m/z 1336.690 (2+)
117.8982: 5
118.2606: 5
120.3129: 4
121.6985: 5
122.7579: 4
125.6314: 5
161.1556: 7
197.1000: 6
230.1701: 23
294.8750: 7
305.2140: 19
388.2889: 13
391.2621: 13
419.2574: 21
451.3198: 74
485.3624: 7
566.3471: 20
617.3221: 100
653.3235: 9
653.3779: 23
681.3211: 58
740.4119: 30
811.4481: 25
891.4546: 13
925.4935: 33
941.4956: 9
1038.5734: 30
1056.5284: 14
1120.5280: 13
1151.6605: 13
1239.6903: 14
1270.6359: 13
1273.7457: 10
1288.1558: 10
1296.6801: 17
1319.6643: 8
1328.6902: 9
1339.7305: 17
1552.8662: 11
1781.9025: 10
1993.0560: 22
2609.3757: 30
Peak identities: {"y1 +K(tmtpro)": 451.3198, "y2 +D": 566.3471, "y3 +S": 653.3779, "y4 +S": 740.4119, "y5 +A": 811.4481, "y6 +N": 925.4935, "y7 +L": 1038.5734, "y8 +L": 1151.6605, "y10 +TS": 1339.7305, "y12 +NV": 1552.8662, "y14 +ND": 1781.9025, "b1 +(tmtpro)-N": 419.2574, "b3 +M(ox)D": 681.3211, "b5 +PL": 891.4546, "b7 +ND": 1120.5280, "b3-64": 617.3221, "b6-64": 941.4956, "b7-64": 1056.5284, "a1": 391.2621, "a3": 653.3235, "tag ion": 305.2140}
Call: (tmtpro)-NM(ox)DPLNDNVTSLLNASSDK(tmtpro)
Posterior probability: 0.99
Mods: a TMTpro tag on the N-terminus, oxidation on M2 and a TMTpro tag on K19
Theoretical neutral mass: 2671.3620 Da
Bonds covered: 13 of 18
Organism: Mus musculus
Neutral mass: 2671.365 Da

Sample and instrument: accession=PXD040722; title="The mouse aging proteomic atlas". The sample was sourced from Mus musculus. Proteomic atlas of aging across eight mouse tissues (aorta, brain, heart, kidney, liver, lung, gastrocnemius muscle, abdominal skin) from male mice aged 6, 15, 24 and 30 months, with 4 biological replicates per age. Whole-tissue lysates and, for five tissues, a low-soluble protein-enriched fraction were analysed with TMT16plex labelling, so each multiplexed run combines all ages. Sample details: strain: C57BL/6J; genotype: wild type; mixed in run: ages 6, 15, 24 and 30 months. The protease here was trypsin. Instrument | Orbitrap Fusion Lumos.